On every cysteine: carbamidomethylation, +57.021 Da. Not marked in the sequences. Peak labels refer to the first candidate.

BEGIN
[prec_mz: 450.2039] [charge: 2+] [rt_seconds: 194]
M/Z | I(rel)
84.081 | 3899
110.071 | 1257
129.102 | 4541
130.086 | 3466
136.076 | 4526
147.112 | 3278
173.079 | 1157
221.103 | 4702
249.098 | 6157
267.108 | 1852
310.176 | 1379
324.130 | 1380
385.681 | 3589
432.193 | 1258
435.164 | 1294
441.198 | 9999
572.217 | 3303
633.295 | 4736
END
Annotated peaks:
147.112: y1
310.176: y2
633.295: y5
385.681: y6++
267.108: b2
324.130: b3
129.102: y1-H2O
130.086: y1-NH3
249.098: b2-H2O
435.164: b4-H2O
572.217: b5-H2O
441.198: parent-H2O++
84.081: immonium K-NH3
110.071: immonium H
136.076: immonium Y
Proposed peptide: EHGEHYK [confident]
Mods: none
Monoisotopic mass: 898.3933 Da
Intensity explained: 88%
Backbone bonds with an ion: 5 of 6
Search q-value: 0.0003
From protein: Uncharacterized protein (A0A7M7G0T6)
Measured neutral mass: 898.393 Da

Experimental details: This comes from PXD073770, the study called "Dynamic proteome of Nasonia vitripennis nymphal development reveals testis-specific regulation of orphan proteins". The sample analysed here came from Nasonia vitripennis. enzyme=trypsin. MS used: Q Exactive HF.